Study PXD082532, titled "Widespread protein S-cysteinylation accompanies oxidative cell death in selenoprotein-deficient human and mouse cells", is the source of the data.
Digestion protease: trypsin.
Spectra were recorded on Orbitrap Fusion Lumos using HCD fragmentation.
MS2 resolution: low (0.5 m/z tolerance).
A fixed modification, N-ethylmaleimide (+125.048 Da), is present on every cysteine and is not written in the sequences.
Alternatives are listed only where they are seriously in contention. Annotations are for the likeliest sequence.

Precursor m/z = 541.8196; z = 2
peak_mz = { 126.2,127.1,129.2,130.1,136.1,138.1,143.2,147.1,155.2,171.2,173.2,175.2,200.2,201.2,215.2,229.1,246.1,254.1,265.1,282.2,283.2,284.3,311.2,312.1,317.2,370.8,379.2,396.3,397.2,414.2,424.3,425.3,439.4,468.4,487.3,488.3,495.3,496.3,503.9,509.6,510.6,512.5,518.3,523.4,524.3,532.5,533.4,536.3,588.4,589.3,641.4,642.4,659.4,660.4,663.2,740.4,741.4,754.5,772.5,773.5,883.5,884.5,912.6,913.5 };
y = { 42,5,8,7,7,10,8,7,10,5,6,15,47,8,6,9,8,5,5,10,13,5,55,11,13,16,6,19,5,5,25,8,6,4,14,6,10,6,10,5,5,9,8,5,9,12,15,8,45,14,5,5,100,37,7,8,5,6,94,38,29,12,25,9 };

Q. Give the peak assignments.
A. {"y1": 147.1, "y5": 588.4, "y6": 659.4, "y7": 772.5, "b1": 155.2, "b2": 311.2, "b3": 424.3, "b4": 495.3, "y1-18": 129.2, "y2-18": 200.2, "y6-18": 641.4, "y7-18": 754.5, "a2": 283.2, "a3": 396.3, "b3 isotope": 425.3, "y5 isotope": 589.3, "y6 isotope": 660.4, "y7 isotope": 773.5}

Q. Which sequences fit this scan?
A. (+26)-QRLAELQAK - fairly confident, 90%

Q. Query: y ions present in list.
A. y1, y5, y6 and y7.

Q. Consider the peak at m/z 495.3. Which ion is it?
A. The annotation at m/z 495.3 is b4, which stands for the first 4 residues (QRLA), charge 1+.

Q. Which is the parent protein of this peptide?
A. Programmed cell death protein 5 (PDCD5, O14737, Homo sapiens), residues 12 to 20; number of other genes with the same peptide: 1.

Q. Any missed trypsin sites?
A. The peptide has 1, after R2.